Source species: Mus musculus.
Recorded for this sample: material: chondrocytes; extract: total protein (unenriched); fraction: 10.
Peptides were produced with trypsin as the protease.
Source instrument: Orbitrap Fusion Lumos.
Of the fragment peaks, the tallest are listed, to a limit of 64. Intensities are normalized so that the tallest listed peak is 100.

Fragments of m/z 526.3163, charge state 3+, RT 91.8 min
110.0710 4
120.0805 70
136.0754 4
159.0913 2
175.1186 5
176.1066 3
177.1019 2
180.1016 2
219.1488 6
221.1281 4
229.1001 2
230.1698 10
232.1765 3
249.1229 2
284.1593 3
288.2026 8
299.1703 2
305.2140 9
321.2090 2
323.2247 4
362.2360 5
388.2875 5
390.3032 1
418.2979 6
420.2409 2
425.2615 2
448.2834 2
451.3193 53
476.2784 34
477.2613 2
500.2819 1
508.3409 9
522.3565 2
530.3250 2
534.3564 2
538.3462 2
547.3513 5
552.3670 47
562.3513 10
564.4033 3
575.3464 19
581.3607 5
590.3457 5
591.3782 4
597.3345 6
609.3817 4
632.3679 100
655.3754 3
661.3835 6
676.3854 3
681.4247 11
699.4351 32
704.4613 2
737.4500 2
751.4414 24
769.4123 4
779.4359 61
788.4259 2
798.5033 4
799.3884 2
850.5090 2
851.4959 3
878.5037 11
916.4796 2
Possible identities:
- (+304.21)-GNVGFVFTK(+304.21) 99%
Modified residues: a TMTpro tag on the N-terminus and a TMTpro tag on K9; Elemental formula: C62[13C]14H119N13[15N]4O18; Monoisotopic mass: 1575.9270 Da; Bond coverage: 8 of 8; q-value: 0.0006; Source protein: Large ribosomal subunit protein uL10 (Rplp0, P14869); Neutral mass: 1575.927 Da
Peaks accounted for:
451.3193 → y1
552.3670 → y2
699.4351 → y3
798.5033 → y4
362.2360 → b1
476.2784 → b2
575.3464 → b3
632.3679 → b4
779.4359 → b5
878.5037 → b6
534.3564 → y2-H2O
681.4247 → y3-H2O
448.2834 → a2
547.3513 → a3
751.4414 → a5
850.5090 → a6
221.1281 → internal FT-CO
249.1229 → internal FT
120.0805 → Imm-F
305.2140 → intact tag